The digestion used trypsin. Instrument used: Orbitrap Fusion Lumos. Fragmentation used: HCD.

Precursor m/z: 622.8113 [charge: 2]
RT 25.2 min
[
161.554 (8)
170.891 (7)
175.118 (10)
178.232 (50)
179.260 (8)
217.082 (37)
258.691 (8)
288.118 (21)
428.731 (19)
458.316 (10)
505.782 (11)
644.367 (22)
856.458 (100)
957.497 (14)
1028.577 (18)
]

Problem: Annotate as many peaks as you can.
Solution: y(1) +R = 175.118 | y(4) +GLI = 458.316 | y(6) +AD = 644.367 | y(8) +PD = 856.458 | y(8)++ = 428.731 | y(9) +T = 957.497 | b(2) +TD = 217.082 | b(3) +A = 288.118

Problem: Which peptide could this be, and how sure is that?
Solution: TDATPDADGLIR (almost certain, 99%)

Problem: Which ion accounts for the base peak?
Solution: That's y(8) at m/z 856.458, in other words the last 8 residues (PDADGLIR), charge 1+.